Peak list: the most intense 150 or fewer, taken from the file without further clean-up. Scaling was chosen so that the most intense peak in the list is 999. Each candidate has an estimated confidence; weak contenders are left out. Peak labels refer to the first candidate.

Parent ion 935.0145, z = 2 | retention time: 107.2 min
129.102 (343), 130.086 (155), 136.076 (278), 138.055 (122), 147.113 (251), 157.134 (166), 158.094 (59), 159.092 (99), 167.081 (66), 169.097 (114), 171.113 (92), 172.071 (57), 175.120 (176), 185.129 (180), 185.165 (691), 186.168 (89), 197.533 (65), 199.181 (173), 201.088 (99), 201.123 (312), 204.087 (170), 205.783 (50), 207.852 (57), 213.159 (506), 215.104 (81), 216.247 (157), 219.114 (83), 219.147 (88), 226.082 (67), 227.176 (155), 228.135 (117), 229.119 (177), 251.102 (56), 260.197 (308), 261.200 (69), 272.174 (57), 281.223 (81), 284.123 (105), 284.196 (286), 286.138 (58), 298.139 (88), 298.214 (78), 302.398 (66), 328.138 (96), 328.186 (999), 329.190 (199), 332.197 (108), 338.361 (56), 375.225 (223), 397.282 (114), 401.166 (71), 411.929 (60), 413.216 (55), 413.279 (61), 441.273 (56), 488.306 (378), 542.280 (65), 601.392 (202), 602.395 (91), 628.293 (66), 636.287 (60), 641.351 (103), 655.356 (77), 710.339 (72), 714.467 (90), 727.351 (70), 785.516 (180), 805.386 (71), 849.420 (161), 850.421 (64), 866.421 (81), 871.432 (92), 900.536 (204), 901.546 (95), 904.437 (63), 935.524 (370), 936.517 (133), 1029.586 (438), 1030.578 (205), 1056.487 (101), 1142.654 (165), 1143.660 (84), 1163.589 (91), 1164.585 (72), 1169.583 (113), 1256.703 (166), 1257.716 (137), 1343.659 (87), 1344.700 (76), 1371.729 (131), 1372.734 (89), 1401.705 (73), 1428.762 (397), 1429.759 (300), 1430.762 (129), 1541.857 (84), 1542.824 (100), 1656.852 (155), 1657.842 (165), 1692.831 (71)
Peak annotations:
147.113 y1 +K
260.197 y2 +I
375.225 y3 +D
488.306 y4 +L
601.392 y5 +I
714.467 y6 +L
785.516 y7 +A
900.536 y8 +D
1029.586 y9 +E
1142.654 y10 +L
1256.703 y11 +N
1371.729 y12 +D
1428.762 y13 +G
1541.857 y14 +L
1656.852 y15 +D
213.159 b2 +IV
328.186 b3 +D
441.273 b4 +L
727.351 b7 +GDN
129.102 y1-H2O
130.086 y1-NH3
710.339 b7-NH3
185.165 a2
413.279 a4
157.134 internal AL-CO
171.113 internal LG
185.129 internal AL
199.181 internal LI-CO
201.123 internal DL-CO
215.104 internal VD
227.176 internal LI
228.135 internal NL
229.119 internal DL
286.138 internal DLG
298.214 internal ALI
401.166 internal DLGD
186.168 a2 isotope
261.200 y2 isotope
329.190 b3 isotope
602.395 y5 isotope
901.546 y8 isotope
1143.660 y10 isotope
1257.716 y11 isotope
1372.734 y12 isotope
1429.759 y13 isotope
1430.762 y13 2nd isotope
1657.842 y15 isotope
Peptide call: IVDLGDNLEDALILDIK 99%
Chemical formula: C83H141N19O29; Precursor error: +0.1 ppm; Explained intensity: 63%; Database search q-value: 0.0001; Protein match: Spectrin alpha chain, erythrocytic 1 (SPTA1, P02549); Position in protein: 2216-2232; Observed mass: 1868.014 Da; Residues whose order the peaks leave open: I1-V2

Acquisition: Sample organism: Homo sapiens. Sample details: material: wound fluid; clinical group: fingertip amputation wound; treatment: silicone finger cap. Cleavage enzyme: trypsin. Spectrometer: Q Exactive HF.